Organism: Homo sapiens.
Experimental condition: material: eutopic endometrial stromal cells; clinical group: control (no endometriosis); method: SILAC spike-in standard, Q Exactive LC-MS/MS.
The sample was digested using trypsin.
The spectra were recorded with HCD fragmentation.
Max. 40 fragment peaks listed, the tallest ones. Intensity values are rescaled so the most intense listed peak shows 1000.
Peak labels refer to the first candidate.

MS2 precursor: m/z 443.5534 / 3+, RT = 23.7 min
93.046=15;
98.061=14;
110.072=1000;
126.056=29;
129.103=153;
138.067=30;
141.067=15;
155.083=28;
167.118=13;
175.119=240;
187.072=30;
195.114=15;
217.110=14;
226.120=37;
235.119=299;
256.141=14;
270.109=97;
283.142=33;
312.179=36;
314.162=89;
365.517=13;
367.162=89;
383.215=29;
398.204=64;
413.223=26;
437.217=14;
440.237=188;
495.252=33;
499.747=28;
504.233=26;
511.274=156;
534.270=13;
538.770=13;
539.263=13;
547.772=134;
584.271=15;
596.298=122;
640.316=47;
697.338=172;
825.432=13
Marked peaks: 110.072 immonium H; 155.083 PG internal; 167.118 PP-CO internal; 175.119 y1; 187.072 GE internal; 195.114 PP internal; 217.110 b2-H2O; 235.119 b2; 256.141 y5++; 270.109 PGD internal; 312.179 y2; 314.162 b3-H2O; 365.517 y11+++; 367.162 PPGD internal; 383.215 y3; 398.204 PGDK internal; 413.223 y8++; 440.237 y4; 511.274 y5; 538.770 y11-H2O++; 539.263 y11-NH3++; 547.772 y11++; 584.271 PGDKGE internal; 596.298 y12++; 640.316 y6; 697.338 y7; 825.432 y8
Proposed peptides: {"HPPGDKGEAGAHR": "99%"}
Modified residues: none
Calculated monoisotopic mass: 1327.6381 Da
Source protein: CBP80/20-dependent translation initiation factor (CTIF, O43310)
Location: 257-269
Protein's organism: Homo sapiens
Neutral mass: 1327.638 Da
Order taken from the database: P3-D5